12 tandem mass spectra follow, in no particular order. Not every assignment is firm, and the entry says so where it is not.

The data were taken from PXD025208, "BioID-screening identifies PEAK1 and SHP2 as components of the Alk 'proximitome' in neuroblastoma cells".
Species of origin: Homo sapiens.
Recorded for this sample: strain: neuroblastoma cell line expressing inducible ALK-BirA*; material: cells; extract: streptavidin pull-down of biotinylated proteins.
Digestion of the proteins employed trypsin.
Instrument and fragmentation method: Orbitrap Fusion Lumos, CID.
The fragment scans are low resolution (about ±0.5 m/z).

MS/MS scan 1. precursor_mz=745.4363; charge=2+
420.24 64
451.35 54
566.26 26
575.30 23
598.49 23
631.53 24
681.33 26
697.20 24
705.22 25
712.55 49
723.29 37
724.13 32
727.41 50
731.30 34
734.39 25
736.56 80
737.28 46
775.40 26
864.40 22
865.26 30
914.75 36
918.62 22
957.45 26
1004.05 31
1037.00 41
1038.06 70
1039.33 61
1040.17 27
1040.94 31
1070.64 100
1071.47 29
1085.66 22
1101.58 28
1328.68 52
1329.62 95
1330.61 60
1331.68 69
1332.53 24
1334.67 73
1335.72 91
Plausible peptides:
* [+304.2071]-DLQNVNITLR | possible, 55%
* other | possible, 45%
Annotation: {"420.24": "b1+", "598.49": "y5-H2O+", "736.56": "parent-H2O++", "775.40": "b4+", "957.45": "y8+", "1070.64": "y9+", "1071.47": "y9+ 13C", "1101.58": "b7+"}

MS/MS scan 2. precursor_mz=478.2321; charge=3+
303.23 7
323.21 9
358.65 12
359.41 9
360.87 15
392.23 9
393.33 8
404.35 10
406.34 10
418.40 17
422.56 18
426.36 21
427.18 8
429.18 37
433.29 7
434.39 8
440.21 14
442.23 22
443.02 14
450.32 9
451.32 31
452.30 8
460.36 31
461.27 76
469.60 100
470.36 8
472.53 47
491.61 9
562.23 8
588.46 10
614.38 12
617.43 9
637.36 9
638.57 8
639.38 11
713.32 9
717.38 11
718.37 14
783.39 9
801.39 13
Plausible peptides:
* [+304.2071]-HYDDFFER | possible, 45%
* other | possible, 55%
Annotation: {"303.23": "b2++", "360.87": "b3++", "418.40": "b4++", "433.29": "y3-H2O+", "442.23": "b1+", "451.32": "y3+", "452.30": "y3+ 13C", "472.53": "parent-H2O+++", "491.61": "b5++", "713.32": "y5+"}

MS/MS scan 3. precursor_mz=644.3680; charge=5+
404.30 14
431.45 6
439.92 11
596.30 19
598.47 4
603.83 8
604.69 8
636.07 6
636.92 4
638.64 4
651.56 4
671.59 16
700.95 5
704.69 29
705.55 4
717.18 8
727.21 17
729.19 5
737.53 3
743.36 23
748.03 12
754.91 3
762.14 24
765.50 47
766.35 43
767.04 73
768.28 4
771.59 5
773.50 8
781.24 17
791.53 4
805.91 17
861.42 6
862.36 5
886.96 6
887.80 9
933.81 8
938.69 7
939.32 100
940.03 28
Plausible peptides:
* [+304.2071]-VPASQPRPESK[+304.2071]PESQIPPQRPQR | likely, 70%
* other | unlikely, 30%
Annotation: {"404.30": "b1+", "596.30": "b11+++", "603.83": "y10++", "671.59": "b13+++", "717.18": "y12++", "743.36": "b15+++", "781.24": "y6+", "939.32": "y22+++"}

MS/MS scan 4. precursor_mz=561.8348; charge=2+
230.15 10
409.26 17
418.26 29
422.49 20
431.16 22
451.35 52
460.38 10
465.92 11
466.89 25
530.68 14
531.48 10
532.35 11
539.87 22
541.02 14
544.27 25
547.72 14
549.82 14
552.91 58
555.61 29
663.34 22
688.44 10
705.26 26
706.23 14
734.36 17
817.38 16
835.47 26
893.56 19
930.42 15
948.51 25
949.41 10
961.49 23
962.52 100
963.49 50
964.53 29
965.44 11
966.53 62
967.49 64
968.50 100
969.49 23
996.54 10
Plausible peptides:
* [+304.2071]-LNMATLR | probable, 90%
Annotation: {"418.26": "b1+", "460.38": "y4+", "532.35": "b2+", "552.91": "parent-H2O++", "663.34": "b3+", "705.26": "y6+", "706.23": "y6+ 13C", "734.36": "b4+", "817.38": "b5-H2O+", "835.47": "b5+", "930.42": "b6-H2O+", "948.51": "b6+", "949.41": "b6+ 13C"}

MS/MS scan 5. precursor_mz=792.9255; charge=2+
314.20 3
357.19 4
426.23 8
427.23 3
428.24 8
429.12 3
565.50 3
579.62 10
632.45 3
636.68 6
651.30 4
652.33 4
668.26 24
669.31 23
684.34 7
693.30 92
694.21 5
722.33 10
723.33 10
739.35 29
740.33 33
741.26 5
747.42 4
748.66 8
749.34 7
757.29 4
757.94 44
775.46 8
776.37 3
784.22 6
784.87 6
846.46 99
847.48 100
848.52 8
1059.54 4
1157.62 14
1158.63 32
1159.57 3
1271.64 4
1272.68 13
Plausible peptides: no reliable match

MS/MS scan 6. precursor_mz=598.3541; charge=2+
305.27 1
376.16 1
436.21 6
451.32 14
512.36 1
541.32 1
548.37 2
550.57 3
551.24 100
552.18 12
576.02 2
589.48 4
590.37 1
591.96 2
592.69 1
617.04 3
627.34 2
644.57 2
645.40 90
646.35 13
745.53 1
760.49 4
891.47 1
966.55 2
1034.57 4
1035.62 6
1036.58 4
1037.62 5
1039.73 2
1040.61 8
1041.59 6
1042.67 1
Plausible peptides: not identified

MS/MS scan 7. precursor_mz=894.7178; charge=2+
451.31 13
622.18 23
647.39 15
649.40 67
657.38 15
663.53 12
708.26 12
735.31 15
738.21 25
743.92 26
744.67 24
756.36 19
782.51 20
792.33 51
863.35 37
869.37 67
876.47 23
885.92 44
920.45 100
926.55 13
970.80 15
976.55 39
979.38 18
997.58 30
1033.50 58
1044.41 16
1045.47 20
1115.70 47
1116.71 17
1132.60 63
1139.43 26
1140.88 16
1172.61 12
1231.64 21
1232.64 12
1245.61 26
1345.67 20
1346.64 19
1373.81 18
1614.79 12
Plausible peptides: unidentified

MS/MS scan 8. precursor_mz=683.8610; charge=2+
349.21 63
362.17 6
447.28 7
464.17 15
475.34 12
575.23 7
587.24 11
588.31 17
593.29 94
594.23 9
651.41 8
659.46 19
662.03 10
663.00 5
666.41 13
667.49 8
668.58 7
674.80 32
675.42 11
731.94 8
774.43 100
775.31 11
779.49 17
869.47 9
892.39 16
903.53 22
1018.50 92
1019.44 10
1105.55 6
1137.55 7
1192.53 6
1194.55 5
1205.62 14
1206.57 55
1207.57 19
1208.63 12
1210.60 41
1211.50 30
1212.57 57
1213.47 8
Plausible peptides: no confident match

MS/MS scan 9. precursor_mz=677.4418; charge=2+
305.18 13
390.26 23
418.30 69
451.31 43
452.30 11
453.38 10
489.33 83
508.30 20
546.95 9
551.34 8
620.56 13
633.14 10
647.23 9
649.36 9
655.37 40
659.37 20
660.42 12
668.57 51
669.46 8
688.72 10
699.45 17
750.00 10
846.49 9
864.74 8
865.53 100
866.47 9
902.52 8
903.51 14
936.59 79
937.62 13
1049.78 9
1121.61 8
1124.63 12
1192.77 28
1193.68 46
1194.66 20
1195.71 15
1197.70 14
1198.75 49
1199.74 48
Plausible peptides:
* [+304.2071]-IAPIFGK[+304.2071] | likely, 75%
* other | unlikely, 25%
Annotation: {"390.26": "a1+", "418.30": "b1+", "451.31": "y1+", "452.30": "y1+ 13C", "489.33": "b2+", "508.30": "y2+", "655.37": "y3+", "668.57": "parent-H2O++", "699.45": "b4+", "846.49": "b5+", "865.53": "y5+", "866.47": "y5+ 13C", "903.51": "b6+", "936.59": "y6+", "937.62": "y6+ 13C"}

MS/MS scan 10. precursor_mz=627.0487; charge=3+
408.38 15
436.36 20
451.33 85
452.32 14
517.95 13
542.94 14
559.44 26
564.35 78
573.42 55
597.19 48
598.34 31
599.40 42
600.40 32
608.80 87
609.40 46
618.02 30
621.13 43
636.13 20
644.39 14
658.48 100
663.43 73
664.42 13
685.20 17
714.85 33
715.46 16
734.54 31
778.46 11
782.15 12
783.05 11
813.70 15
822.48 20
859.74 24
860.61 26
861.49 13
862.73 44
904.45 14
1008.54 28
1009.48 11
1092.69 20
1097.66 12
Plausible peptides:
* [+304.2071]-QLLFSDHAVLK[+304.2071] | likely, 80%
* other | unlikely, 20%
Annotation: {"436.36": "y5++", "451.33": "y1+", "452.32": "y1+ 13C", "564.35": "y2+", "573.42": "b7++", "608.80": "b8++", "621.13": "parent-H2O+++", "658.48": "b9++", "663.43": "y3+", "664.42": "y3+ 13C", "714.85": "b10++", "734.54": "y4+", "778.46": "a4+", "1008.54": "b6+", "1009.48": "b6+ 13C"}

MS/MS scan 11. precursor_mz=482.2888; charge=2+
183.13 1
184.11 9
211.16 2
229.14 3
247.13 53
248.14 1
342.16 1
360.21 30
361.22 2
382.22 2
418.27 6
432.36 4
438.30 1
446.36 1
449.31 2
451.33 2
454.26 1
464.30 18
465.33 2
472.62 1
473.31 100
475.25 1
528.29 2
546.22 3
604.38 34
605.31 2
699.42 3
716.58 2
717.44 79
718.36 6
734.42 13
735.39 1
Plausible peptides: unassigned

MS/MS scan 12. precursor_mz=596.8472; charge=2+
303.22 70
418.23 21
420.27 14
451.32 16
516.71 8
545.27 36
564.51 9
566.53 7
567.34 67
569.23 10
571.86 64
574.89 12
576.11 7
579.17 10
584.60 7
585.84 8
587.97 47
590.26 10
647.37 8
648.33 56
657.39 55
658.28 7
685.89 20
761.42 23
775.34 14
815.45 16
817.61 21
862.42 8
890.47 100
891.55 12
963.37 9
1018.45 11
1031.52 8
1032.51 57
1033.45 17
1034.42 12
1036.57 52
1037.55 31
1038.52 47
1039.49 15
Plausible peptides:
* [+304.2071]-LTELEQR | possible, 60%
* other | possible, 40%
Annotation: {"303.22": "y2+", "418.23": "b1+", "545.27": "y4+", "587.97": "parent-H2O++", "648.33": "b3+", "761.42": "b4+", "775.34": "y6+", "890.47": "b5+", "891.55": "b5+ 13C", "1018.45": "b6+"}